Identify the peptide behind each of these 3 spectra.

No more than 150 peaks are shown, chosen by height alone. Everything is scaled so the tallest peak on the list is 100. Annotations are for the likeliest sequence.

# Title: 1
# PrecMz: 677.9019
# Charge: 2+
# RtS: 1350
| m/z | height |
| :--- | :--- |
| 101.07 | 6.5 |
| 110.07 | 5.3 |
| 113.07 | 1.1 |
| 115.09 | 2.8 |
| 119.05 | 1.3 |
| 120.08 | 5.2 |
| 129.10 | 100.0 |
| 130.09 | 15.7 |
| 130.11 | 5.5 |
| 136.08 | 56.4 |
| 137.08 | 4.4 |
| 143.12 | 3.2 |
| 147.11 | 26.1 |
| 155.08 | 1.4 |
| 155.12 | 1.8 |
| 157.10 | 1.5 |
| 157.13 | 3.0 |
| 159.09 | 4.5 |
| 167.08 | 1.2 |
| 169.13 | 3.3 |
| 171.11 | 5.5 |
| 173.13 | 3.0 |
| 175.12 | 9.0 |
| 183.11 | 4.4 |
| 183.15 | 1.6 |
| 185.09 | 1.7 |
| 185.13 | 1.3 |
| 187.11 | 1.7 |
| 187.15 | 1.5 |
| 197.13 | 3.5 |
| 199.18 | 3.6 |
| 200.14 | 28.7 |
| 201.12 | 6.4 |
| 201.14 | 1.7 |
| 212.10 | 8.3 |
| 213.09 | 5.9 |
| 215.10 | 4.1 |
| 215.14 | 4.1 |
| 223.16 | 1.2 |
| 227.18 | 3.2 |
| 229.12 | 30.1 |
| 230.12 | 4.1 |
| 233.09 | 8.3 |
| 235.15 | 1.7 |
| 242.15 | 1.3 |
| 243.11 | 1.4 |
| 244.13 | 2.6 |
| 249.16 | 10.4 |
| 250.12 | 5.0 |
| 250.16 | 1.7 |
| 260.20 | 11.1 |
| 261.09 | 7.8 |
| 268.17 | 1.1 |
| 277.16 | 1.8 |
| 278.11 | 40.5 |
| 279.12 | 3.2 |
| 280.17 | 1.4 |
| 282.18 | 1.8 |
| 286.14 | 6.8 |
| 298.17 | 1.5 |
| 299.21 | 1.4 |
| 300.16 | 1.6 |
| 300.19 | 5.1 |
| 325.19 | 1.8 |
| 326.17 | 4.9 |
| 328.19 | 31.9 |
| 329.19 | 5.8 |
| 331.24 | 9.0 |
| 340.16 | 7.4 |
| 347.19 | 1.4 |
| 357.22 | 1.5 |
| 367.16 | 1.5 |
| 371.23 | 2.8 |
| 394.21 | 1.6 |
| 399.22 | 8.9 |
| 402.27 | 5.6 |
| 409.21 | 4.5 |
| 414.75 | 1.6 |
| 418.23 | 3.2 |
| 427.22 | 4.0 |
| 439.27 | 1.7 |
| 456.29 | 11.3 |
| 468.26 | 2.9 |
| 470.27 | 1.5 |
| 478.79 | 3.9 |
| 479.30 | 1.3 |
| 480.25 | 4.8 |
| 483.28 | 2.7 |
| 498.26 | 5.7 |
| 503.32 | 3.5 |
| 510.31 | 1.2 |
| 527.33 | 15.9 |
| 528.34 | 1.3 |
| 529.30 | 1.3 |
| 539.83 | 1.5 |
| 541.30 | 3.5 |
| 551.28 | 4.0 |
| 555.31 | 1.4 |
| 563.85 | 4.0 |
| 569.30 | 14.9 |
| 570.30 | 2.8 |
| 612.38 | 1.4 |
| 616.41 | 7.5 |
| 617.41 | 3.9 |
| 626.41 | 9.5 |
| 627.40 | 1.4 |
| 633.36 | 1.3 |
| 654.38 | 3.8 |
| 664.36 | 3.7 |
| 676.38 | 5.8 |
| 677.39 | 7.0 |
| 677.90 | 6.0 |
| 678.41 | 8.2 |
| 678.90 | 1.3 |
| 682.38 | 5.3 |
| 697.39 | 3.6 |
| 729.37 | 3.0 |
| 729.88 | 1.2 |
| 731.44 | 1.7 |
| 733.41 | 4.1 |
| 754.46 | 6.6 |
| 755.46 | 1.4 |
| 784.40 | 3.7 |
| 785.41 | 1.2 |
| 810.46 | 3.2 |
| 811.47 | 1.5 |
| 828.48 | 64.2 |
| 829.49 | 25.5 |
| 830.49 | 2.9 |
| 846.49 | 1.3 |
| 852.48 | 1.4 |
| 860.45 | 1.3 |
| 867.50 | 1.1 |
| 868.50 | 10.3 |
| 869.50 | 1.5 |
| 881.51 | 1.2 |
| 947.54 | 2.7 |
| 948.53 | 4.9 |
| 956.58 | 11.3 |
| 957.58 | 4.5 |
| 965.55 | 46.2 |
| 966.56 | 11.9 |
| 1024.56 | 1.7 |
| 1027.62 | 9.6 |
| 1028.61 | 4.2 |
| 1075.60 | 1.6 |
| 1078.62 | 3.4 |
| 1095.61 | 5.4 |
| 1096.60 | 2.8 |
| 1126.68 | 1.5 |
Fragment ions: 129.10 -> y1-H2O, 130.09 -> y1-NH3, 130.11 -> y1-H2O 13C, 147.11 -> y1, 201.12 -> a2, 229.12 -> b2, 244.13 -> int. TAA, 260.20 -> y2, 286.14 -> int. DVA, 299.21 -> int. VAK, 300.19 -> a3, 326.17 -> int. PDL, 328.19 -> b3, 329.19 -> b3 13C, 331.24 -> y3, 357.22 -> y7-H2O^2, 371.23 -> a4, 399.22 -> b4, 402.27 -> y4, 414.75 -> y8^2, 418.23 -> b8-NH3^2, 427.22 -> int. PDLT, 468.26 -> b9-H2O^2, 478.79 -> y9^2, 479.30 -> y9^2 13C, 498.26 -> int. PDLTA, 503.32 -> y5, 563.85 -> y11^2, 569.30 -> int. PDLTAA, 570.30 -> int. PDLTAA 13C, 616.41 -> y6, 617.41 -> y6 13C, 677.90 -> parent^2, 678.41 -> parent^2 13C, 678.90 -> parent^2 13C2, 810.46 -> y8-H2O, 811.47 -> y8-H2O 13C, 828.48 -> y8, 829.49 -> y8 13C, 830.49 -> y8 13C2, 852.48 -> b8, 956.58 -> y9, 957.58 -> y9 13C, 1024.56 -> b10, 1027.62 -> y10, 1028.61 -> y10 13C, 1095.61 -> b11, 1126.68 -> y11
Putative IDs: {"LDVAKPDLTAALK": "confident"}
Molecular formula: C61H107N15O19; Mass error: +1.8 ppm; Matched intensity: 49%; Backbone bonds with an ion: 10 of 12; Taxon: Homo sapiens; Neutral mass: 1353.789 Da; Order not shown by the fragments: L1-D2, P6-D7
Apparently also in the isolation window: YNLPNQVAPLAR, 2+, precursor 678.38. Ions: 175.12 -> y1, 278.11 -> b2, 456.29 -> y4, 527.33 -> y5, 868.50 -> y8, 965.55 -> y9

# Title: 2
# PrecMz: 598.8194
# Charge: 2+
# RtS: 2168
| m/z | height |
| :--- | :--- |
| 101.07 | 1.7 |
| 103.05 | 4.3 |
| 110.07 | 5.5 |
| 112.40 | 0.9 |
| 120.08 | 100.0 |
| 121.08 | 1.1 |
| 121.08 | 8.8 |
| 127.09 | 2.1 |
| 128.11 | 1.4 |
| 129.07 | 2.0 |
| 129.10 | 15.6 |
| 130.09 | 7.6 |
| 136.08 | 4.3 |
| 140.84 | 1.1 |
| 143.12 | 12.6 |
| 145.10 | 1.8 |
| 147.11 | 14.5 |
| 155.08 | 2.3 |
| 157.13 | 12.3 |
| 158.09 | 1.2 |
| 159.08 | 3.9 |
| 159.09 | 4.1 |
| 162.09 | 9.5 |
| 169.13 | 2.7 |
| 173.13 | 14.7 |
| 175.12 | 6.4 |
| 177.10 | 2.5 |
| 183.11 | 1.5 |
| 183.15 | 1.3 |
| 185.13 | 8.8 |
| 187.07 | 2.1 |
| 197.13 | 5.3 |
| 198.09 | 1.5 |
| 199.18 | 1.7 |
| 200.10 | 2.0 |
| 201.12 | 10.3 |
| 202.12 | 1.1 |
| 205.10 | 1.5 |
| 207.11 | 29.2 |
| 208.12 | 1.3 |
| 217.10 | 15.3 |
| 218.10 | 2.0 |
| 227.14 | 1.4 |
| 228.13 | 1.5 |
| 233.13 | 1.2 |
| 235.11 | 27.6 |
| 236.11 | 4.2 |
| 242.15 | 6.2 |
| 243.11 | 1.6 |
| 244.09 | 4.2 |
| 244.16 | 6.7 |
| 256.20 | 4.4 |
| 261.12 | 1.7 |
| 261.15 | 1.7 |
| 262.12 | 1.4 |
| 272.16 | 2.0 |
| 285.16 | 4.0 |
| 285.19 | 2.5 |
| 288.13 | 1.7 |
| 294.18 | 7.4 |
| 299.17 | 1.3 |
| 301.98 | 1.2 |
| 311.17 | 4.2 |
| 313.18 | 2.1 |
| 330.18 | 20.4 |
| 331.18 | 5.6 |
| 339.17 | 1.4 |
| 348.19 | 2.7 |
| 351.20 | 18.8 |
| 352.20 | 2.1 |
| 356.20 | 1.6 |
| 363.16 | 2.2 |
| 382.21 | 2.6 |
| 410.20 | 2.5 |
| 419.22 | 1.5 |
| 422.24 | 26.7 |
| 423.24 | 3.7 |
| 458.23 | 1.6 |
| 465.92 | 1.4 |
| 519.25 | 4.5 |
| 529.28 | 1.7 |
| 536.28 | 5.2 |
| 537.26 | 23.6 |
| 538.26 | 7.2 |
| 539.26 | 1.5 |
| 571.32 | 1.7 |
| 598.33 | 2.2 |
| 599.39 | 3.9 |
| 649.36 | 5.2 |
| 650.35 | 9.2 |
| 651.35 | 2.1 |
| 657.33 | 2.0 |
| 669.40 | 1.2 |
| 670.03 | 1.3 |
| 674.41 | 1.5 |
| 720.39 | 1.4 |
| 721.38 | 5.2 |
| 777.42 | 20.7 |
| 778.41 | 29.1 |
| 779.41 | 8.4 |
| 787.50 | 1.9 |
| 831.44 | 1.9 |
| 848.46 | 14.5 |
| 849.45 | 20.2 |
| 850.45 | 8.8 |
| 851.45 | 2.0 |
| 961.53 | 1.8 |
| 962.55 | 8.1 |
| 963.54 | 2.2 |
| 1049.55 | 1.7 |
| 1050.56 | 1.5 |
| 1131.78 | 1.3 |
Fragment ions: 101.07 -> int. AG-CO, 120.08 -> immonium F, 121.08 -> immonium F 13C, 129.07 -> int. AG, 129.10 -> y1-H2O, 130.09 -> y1-NH3, 147.11 -> y1, 157.13 -> int. LA-CO, 159.08 -> int. N(deam)A-CO, 173.13 -> int. SL-CO, 177.10 -> int. GF-CO, 183.11 -> int. SL-H2O, 185.13 -> int. LA, 187.07 -> int. N(deam)A, 200.10 -> int. AGA, 201.12 -> int. SL, 202.12 -> int. SL 13C, 205.10 -> int. GF, 207.11 -> a2, 208.12 -> a2 13C, 217.10 -> b2-H2O, 218.10 -> b2-H2O 13C, 235.11 -> b2, 236.11 -> b2 13C, 242.15 -> int. LAG, 244.09 -> int. N(deam)AG, 272.16 -> int. SLA, 294.18 -> y2, 313.18 -> int. LAGA, 330.18 -> b3-H2O, 331.18 -> b3-H2O 13C, 348.19 -> b3, 351.20 -> y3, 352.20 -> y3 13C, 419.22 -> b4, 422.24 -> y4, 458.23 -> b5-H2O, 529.28 -> b6-H2O, 537.26 -> y5, 538.26 -> y5 13C, 650.35 -> y6, 721.38 -> y7, 778.41 -> y8, 779.41 -> y8 13C, 849.45 -> y9, 850.45 -> y9 13C, 851.45 -> y9 13C2, 962.55 -> y10, 1049.55 -> y11, 1050.56 -> y11 13C
Putative IDs: {"FSLAGALN(deam)AGFK": "confident"}
Molecular formula: C56H85N13O16; Mass error: +0.4 ppm; Matched intensity: 72%; Backbone bonds with an ion: 11 of 11; Taxon: Homo sapiens; Neutral mass: 1195.624 Da; Order not shown by the fragments: none

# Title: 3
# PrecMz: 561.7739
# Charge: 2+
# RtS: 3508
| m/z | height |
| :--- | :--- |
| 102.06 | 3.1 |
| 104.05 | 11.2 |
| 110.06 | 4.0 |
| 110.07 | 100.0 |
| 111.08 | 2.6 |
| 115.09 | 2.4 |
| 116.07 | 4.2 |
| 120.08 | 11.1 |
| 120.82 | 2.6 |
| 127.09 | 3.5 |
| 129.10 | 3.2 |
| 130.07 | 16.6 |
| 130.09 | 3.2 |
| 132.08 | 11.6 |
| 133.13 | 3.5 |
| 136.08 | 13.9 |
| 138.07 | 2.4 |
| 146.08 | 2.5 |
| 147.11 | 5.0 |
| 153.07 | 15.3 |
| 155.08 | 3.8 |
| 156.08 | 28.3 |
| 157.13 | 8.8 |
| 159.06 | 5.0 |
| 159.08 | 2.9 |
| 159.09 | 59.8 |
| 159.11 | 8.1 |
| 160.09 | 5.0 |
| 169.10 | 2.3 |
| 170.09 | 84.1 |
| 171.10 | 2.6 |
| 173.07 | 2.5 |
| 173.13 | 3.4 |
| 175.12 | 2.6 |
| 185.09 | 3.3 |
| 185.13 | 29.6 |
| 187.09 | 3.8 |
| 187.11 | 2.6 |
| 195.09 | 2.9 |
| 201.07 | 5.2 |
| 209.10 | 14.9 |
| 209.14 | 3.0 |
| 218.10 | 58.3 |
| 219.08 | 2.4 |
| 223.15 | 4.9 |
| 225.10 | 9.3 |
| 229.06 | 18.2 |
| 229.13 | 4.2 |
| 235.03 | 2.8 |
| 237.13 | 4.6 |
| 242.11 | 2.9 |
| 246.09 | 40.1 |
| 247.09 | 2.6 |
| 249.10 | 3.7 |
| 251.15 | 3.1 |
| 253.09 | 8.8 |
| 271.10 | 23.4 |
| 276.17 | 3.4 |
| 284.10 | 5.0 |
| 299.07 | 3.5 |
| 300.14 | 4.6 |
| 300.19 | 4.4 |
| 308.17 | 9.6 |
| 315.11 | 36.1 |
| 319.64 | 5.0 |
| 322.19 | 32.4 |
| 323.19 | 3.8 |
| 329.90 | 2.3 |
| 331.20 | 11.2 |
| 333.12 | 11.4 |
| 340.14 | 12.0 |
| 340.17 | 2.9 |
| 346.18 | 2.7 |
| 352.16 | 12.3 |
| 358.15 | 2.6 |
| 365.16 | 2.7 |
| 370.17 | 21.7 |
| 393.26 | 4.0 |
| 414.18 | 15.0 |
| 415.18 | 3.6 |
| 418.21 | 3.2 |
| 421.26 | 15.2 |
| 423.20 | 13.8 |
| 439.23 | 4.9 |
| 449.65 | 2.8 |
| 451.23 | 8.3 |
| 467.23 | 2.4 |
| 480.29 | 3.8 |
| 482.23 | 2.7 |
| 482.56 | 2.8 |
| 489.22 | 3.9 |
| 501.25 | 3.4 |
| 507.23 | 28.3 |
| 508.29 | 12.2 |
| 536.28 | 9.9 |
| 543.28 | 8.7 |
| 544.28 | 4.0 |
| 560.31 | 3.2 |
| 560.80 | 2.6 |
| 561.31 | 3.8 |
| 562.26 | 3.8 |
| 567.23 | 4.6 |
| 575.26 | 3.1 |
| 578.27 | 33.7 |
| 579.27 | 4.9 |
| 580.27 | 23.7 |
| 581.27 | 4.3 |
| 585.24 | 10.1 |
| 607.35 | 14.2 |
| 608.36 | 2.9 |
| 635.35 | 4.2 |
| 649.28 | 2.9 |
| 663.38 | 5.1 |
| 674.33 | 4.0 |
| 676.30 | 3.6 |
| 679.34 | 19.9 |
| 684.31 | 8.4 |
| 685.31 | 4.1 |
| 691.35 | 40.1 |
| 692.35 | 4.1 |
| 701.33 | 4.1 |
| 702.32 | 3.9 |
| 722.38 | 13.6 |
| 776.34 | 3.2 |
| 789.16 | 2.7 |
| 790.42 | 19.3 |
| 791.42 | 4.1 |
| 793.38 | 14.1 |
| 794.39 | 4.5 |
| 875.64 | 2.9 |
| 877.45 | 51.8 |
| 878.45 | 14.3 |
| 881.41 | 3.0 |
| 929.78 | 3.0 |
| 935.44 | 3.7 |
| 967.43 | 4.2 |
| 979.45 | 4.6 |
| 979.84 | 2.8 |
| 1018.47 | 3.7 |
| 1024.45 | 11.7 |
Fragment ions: 104.05 -> immonium M, 110.07 -> immonium H, 111.08 -> immonium H 13C, 138.07 -> y1-H2O, 156.08 -> y1, 157.13 -> int. IA-CO, 159.11 -> int. SV-CO, 169.10 -> int. SV-H2O, 185.13 -> int. IA, 187.11 -> int. SV, 201.07 -> int. MS-H2O, 209.10 -> int. AH, 209.14 -> int. HV-CO, 218.10 -> a2, 219.08 -> int. MS, 229.06 -> b2-NH3, 237.13 -> int. HV, 246.09 -> b2, 247.09 -> b2 13C, 253.09 -> y2-H2O, 271.10 -> y2, 300.19 -> int. SVI, 308.17 -> int. AHV, 315.11 -> b3-H2O, 322.19 -> int. IAH, 323.19 -> int. IAH 13C, 333.12 -> b3, 346.18 -> y6^2, 352.16 -> y3-H2O, 370.17 -> y3, 414.18 -> b4-H2O, 418.21 -> b8-NH3^2, 421.26 -> int. VIAH, 423.20 -> int. AHVD, 439.23 -> y8^2, 489.22 -> y4-H2O, 507.23 -> y4, 578.27 -> y5, 579.27 -> y5 13C, 691.35 -> y6, 692.35 -> y6 13C, 790.42 -> y7, 791.42 -> y7 13C, 877.45 -> y8, 878.45 -> y8 13C
Putative IDs: {"NMSVIAHVDH": "confident"}
Molecular formula: C47H75N15O15S; Mass error: +4.0 ppm; Matched intensity: 54%; Backbone bonds with an ion: 8 of 9; Taxon: Homo sapiens; Neutral mass: 1121.533 Da; Order not shown by the fragments: N1-M2

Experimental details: organism=Homo sapiens. Acquired with HCD fragmentation.